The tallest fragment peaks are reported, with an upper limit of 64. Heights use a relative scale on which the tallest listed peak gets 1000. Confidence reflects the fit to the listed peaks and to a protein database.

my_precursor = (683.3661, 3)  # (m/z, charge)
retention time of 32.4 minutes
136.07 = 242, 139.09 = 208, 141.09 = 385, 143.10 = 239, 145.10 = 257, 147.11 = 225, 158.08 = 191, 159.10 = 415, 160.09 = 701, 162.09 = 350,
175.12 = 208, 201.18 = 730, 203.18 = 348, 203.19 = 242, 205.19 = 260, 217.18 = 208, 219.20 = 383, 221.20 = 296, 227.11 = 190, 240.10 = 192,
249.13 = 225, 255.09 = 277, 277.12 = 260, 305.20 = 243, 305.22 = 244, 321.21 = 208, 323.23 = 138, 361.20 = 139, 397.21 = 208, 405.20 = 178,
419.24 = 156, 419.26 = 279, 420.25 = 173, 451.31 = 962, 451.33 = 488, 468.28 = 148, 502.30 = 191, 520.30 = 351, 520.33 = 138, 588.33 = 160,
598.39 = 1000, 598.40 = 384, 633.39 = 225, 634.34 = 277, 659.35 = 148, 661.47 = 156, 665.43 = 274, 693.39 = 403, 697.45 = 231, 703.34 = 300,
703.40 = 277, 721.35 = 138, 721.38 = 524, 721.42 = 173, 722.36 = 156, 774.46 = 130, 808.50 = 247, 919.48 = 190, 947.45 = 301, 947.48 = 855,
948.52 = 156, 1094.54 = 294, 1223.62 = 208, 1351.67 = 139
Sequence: [+304.2054]-NTNSPEFEQVFK[+304.2054] (prob. 0.99)
Chemical formula: C78[13C]14H142N22[15N]2O28
Bond coverage: 9 of 11
Source protein: Coiled-coil and C2 domain-containing protein 1B (Cc2d1b, Q8BRN9)
Species: Mus musculus
Order taken from the database: P5-E6, E8-Q9
Labelled peaks: 451.31 y1 +K[+304.2054]; 598.39 y2 +F; 697.45 y3 +V; 419.26 b1 +[+304.2054]-N; 520.30 b2 +T; 634.34 b3 +N; 721.38 b4 +S; 947.48 b6 +PE; 1094.54 b7 +F; 1351.67 b9 +EQ; 808.50 y4-NH3; 919.48 a6

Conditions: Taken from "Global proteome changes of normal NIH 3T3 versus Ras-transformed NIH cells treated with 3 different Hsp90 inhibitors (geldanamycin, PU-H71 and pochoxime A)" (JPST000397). Sample: Mus musculus. Conditions of this sample: material: cultured fibroblast cells; time: 24 h treatment; medium: DMEM with 10% fetal bovine serum; mixed in run: normal NIH-3T3 and Ras-transformed NIH-3T3 cells treated with vehicle (DMSO), geldanamycin, PU-H71 or pochoxime A. The peptides result from digestion with trypsin. The mass spectrometer used for acquisition was TripleTOF 5600.